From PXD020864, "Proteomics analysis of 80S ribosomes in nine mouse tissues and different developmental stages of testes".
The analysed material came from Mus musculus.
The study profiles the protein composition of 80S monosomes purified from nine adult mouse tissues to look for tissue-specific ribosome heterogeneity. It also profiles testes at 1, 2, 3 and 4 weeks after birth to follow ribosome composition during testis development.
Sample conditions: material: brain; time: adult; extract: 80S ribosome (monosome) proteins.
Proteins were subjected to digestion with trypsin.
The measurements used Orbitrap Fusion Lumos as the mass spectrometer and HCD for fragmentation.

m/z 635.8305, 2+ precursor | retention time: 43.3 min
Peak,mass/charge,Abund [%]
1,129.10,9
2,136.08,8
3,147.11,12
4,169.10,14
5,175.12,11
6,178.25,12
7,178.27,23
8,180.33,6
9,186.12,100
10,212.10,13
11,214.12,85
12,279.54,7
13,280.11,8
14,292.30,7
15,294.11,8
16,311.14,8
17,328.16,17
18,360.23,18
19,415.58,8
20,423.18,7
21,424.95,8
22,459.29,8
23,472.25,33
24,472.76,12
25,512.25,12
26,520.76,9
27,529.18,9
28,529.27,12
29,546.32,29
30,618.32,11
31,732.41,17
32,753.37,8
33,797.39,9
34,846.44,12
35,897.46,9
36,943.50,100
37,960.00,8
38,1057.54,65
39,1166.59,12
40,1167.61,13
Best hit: NVNPNWSVNVK
Conf.: very strong, 99%
Intensity explained: 70%
Matched peaks: y1-H2O = 129.10 | y1 = 147.11 | a2 = 186.12 | int NP = 212.10 | b2 = 214.12 | b3-NH3 = 311.14 | b3 = 328.16 | y3 = 360.23 | y4 = 459.29 | y8++ = 472.25 | y9-NH3++ = 520.76 | y9++ = 529.27 | y5 = 546.32 | y6 = 732.41 | y7 = 846.44 | y8 = 943.50 | y9 = 1057.54